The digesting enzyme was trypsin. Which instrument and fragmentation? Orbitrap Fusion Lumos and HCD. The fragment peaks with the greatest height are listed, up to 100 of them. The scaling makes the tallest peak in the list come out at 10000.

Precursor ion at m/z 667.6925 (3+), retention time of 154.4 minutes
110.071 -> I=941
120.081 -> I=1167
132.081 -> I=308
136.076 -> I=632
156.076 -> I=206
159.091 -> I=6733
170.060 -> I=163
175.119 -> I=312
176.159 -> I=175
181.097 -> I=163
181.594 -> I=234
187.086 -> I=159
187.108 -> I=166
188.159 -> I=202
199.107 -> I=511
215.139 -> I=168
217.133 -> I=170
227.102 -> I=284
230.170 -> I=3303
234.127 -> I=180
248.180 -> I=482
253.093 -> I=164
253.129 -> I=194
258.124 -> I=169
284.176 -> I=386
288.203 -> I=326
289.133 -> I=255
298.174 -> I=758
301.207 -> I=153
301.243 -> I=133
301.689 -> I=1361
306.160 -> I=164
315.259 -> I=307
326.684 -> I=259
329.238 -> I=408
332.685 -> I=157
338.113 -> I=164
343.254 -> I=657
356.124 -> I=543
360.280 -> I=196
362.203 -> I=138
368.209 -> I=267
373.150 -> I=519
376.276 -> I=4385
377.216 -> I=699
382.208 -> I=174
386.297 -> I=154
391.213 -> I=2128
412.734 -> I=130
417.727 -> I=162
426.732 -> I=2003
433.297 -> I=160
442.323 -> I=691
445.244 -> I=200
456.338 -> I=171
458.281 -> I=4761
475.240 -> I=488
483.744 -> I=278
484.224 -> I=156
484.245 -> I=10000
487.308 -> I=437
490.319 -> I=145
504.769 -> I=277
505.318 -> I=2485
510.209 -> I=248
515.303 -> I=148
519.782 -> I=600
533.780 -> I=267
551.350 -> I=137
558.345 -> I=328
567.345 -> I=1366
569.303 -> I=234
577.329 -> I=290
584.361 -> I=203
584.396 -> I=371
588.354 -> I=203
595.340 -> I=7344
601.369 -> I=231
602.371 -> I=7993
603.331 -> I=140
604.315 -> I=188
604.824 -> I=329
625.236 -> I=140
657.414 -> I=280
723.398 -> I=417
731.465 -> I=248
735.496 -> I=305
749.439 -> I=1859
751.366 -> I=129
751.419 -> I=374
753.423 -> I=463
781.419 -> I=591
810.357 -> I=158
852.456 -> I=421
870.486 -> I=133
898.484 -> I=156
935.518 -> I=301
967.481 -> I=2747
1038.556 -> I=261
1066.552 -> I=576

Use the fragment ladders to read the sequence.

At charge 3+, a precursor m/z of 667.6925 gives a neutral mass of 2000.056 Da.

Take water plus a proton (19.018) as the start and read the y series from the C-terminus:
y1 376.276: +357.258 = K(+229.16)
y2 505.318: +129.042 = E
y3 602.371: +97.053 = P
y4 749.439: +147.068 = F
y5 935.518: +186.079 = W
MH+ exceeds the last y ion by 1065.54, corresponding to a stretch of undetermined residues

From the N-terminus, the b series, with one proton (1.007) as its origin:
b1 343.254: +342.247 = L/I with the terminal +229.16
b2 458.281: +115.027 = D
b3 595.340: +137.059 = H
b4 781.419: +186.079 = W
b5 852.456: +71.037 = A
b6 967.481: +115.025 = D
b7 1066.552: +99.071 = V

Matched to [TMT6plex]-LDHWADVWFPEK[TMT6plex], 2000.056 Da calc. The masses do not tell L from I, so that choice is not read from the ladders.

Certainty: 0.99
What each peak is: y(1) 376.28 | y(2) 505.32 | y(3) 602.37 | y(3)++ 301.69 | y(4) 749.44 | y(5) 935.52 | b(1) 343.25 | b(2) 458.28 | b(3) 595.34 | b(3)++ 298.17 | b(4) 781.42 | b(4)++ 391.21 | b(5) 852.46 | b(5)++ 426.73 | b(6) 967.48 | b(6)++ 484.25 | b(7) 1066.55 | b(7)++ 533.78 | y(2)-H2O 487.31 | y(3)-H2O 584.36 | b(3)-H2O 577.33 | b(4)-H2O++ 382.21 | b(5)-H2O++ 417.73 | b(6)-H2O++ 475.24 | a(1) 315.26 | a(3) 567.35 | a(4) 753.42 | a(7) 1038.56 | int(PE-CO) 199.11 | int(PE) 227.10 | int(DH) 253.09 | int(WA) 258.12 | int(WAD) 373.15 | int(DHWA) 510.21 | imm. H 110.07 | imm. F 120.08 | imm. W 159.09 | tag ion 230.17